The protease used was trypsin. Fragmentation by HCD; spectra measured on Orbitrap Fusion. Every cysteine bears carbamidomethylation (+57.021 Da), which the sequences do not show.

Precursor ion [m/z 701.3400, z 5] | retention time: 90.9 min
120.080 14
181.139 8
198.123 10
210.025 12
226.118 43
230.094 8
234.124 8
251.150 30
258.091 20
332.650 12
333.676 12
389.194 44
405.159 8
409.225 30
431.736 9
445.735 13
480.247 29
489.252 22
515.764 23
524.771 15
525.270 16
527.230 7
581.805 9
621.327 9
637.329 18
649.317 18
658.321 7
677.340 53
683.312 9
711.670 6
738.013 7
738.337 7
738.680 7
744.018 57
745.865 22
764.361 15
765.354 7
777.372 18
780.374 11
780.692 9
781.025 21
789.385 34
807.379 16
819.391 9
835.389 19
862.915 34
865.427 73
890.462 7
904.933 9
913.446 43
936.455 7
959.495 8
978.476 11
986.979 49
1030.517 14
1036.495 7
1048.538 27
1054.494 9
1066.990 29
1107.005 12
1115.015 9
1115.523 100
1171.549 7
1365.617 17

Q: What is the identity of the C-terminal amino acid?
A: Arginine, written R.

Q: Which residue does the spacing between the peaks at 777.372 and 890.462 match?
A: The observed gap, 113.090, agrees with the residue mass of leucine or isoleucine (L/I), 113.084.

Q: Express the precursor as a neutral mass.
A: Subtract 1.00728 from the m/z and multiply the result by 5: 3501.664 Da.

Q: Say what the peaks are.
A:
imm. F 120.080
y1 181.139
internal PQ-CO 198.123
internal PQ 226.118
internal PC-CO 230.094
b2 251.150
internal PC 258.091
b6^2 389.194
internal PCF 405.159
y3 409.225
b7^2 445.735
b8-H2O^2 480.247
b8^2 489.252
b9-H2O^2 515.764
b9^2 524.771
b9^2+i 525.270
a5 621.327
y5 637.329
b5 649.317
y16^3 658.321
y11^2 677.340
y17^3 711.670
y18^3 744.018
y12^2 745.865
b6 777.372
y13-H2O^2 780.374
y13^2 789.385
y14^2 862.915
y7 865.427
b7 890.462
y15-NH3^2 904.933
y15^2 913.446
b8-H2O 959.495
y16-NH3^2 978.476
y16^2 986.979
b9-H2O 1030.517
b9 1048.538
y17^2 1066.990
y18-NH3^2 1107.005
b19-H2O^2 1115.015
y18^2 1115.523

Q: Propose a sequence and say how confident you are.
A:
1. LHNFHQLSAPQPCFTFSHPNR(+6)DPMIDNNR(+6) - 0.99